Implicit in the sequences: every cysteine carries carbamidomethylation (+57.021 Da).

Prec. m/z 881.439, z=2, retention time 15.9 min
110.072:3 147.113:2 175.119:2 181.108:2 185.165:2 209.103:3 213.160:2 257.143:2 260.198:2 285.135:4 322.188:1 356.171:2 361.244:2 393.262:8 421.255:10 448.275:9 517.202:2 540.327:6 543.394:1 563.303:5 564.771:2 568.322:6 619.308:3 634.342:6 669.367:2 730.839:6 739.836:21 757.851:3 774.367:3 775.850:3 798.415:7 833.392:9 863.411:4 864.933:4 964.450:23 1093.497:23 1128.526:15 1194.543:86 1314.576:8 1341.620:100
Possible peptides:
1) VLAHFTESNEADSTLK	99%
Formula: C76H120N20O28; Monoisotopic mass: 1760.8581 Da; Bond coverage: 12 of 15; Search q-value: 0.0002; Protein: Cytosol aminopeptidase domain-containing protein (PPAR00522_LOCUS12525, A0A7S0V3D5); Residues: 81-96; Precursor neutral mass: 1760.863 Da; Order not fixed by the main ion series: V1-L2, S8-E10
Assignments: 110.072 is imm. H, 147.113 is y1+, 181.108 is AH-CO internal, 185.165 is a2+, 209.103 is AH internal, 213.160 is b2+, 260.198 is y2+, 285.135 is HF internal, 322.188 is LAH internal, 356.171 is AHF internal, 361.244 is y3+, 393.262 is a4+, 421.255 is b4+, 448.275 is y4+, 540.327 is a5+, 563.303 is y5+, 564.771 is b10++, 568.322 is b5+, 634.342 is y6+, 669.367 is b6+, 730.839 is y13-H2O++, 739.836 is y13++, 798.415 is b7+, 964.450 is y9+, 1093.497 is y10+, 1128.526 is b10+, 1194.543 is y11+, 1314.576 is b12+, 1341.620 is y12+

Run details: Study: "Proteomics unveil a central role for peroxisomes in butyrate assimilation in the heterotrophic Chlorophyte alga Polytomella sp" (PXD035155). Sample species: Polytomella sp. SAG 198.80. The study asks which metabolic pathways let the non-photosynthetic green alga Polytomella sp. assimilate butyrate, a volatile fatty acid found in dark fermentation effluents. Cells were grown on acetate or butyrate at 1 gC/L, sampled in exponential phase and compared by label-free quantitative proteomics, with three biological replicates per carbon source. The sample: strain: SAG 198.80; material: cells; medium: HAP medium with acetate (1 gC/L); time: exponential growth phase. Protease used: trypsin. The instrument in this experiment was Q Exactive HF.